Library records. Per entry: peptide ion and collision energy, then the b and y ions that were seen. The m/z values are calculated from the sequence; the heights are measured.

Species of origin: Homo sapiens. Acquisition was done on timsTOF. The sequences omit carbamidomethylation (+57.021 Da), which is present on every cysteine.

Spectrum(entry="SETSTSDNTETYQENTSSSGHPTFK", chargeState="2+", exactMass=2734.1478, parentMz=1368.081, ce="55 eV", mz_array=np.array([395.229,492.282,686.362,860.426,947.458,1048.506,1052.401,1419.650]), intensity_array=np.array([80,74,87,93,20,56,100,37]), label=["y(3)","y(4)","y(6)","y(8)","y(9)","y(10)","b(10)","y(13)"])

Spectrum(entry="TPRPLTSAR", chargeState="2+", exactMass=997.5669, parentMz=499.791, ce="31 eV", mz_array=np.array([333.188,434.236,452.262,547.320,565.346,644.373,666.393,753.425]), intensity_array=np.array([25,27,20,20,16,100,20,25]), label=["y(3)","y(4)","b(4)","y(5)","b(5)","y(6)","b(6)","b(7)"])

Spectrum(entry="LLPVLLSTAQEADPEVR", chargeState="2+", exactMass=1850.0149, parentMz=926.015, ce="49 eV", mz_array=np.array([227.175,274.187,324.228,403.230,423.297,500.283,536.381,615.310,649.465,686.347,736.497,815.389,837.544,908.582,943.448,1014.485,1115.533,1165.683,1202.565,1236.720,1315.649,1428.733,1527.801,1624.854]), intensity_array=np.array([9,21,16,3,47,100,54,10,19,46,11,19,6,5,37,23,32,1,40,9,12,9,7,4]), label=["b(2)","y(2)","b(3)","y(3)","b(4)","y(4)","b(5)","y(5)","b(6)","y(6)","b(7)","y(7)","b(8)","b(9)","y(8)","y(9)","y(10)","b(11)","y(11)","b(12)","y(12)","y(13)","y(14)","y(15)"])

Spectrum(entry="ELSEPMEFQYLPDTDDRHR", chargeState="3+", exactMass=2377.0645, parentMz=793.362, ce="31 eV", mz_array=np.array([330.166,459.209,506.234,562.776,644.307,708.337,781.871,846.392,960.439,1024.960,1068.476]), intensity_array=np.array([40,46,89,49,42,57,62,16,100,41,16]), label=["b(3)","b(4)","y(8)^2","y(9)^2","y(10)^2","y(11)^2","y(12)^2","y(13)^2","y(15)^2","y(16)^2","y(17)^2"])

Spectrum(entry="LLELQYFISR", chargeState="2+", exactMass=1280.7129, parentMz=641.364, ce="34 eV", mz_array=np.array([262.151,356.218,375.235,469.302,522.303,597.361,685.367,813.425,926.509,1020.576,1055.552,1168.636]), intensity_array=np.array([14,41,25,21,42,17,23,100,66,7,50,22]), label=["y(2)","b(3)","y(3)","b(4)","y(4)","b(5)","y(5)","y(6)","y(7)","b(8)","y(8)","y(9)"])

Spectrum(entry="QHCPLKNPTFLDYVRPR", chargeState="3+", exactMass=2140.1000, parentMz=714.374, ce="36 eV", mz_array=np.array([345.706,426.155,632.346,636.292,689.367,690.405,753.415,858.483,918.516,935.475,938.499,1263.684]), intensity_array=np.array([100,49,67,59,83,31,72,98,50,66,43,80]), label=["y(5)^2","b(3)","y(10)^2","b(5)","y(11)^2","y(5)","y(12)^2","y(14)^2","y(7)","b(15)^2","y(15)^2","y(10)"])

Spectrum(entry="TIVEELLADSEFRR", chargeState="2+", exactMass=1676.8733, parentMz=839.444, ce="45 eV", mz_array=np.array([314.207,572.293,607.331,685.377,694.363,798.461,809.390,869.498,984.525,993.511,1347.668,1364.680]), intensity_array=np.array([50,33,60,84,100,61,38,71,32,62,57,39]), label=["b(3)","b(5)","y(4)","b(6)","y(5)","b(7)","y(6)","b(8)","b(9)","y(8)","b(12)","y(11)"])

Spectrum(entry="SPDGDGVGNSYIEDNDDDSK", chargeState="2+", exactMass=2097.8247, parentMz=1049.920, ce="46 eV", mz_array=np.array([472.167,628.257,685.279,1050.422,1406.571]), intensity_array=np.array([49,28,28,100,46]), label=["b(5)","b(7)","b(8)","y(9)","b(14)"])